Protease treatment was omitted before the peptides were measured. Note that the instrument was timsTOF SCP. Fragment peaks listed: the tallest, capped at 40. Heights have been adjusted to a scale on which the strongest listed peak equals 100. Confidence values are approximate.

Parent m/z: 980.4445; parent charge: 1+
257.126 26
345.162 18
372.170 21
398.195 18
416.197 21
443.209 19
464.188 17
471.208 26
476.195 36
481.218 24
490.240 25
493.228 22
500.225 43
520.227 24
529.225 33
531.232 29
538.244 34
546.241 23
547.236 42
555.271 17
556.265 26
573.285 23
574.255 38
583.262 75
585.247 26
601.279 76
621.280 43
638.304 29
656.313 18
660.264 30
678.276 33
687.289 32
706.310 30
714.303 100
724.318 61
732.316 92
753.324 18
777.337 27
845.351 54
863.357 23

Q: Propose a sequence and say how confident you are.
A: {"GQAWGTMMV": "99%"}

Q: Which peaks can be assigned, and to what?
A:
257.126  b3
345.162  internal WGT
416.197  internal AWGT
443.209  b4
476.195  internal WGTM
481.218  y4
500.225  b5
520.227  y5-H2O
538.244  y5
573.285  a6
583.262  b6-H2O
601.279  b6
706.310  y6-H2O
714.303  b7-H2O
724.318  y6
732.316  b7
777.337  y7-H2O
845.351  b8-H2O
863.357  b8

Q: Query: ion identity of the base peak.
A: The ion b7-H2O accounts for m/z 714.303: the first 7 residues (GQAWGTM), charge 1+ after loss of water.

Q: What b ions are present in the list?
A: b3, b4, b5, b6, b7 and b8.

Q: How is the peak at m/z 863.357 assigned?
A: m/z: 863.357 | Ion: b8 | Description: the first 8 residues (GQAWGTMM), charge 1+

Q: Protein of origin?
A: Interferon-induced helicase C domain-containing protein 1 (IFIH1, Q9BYX4), residues 965 to 973.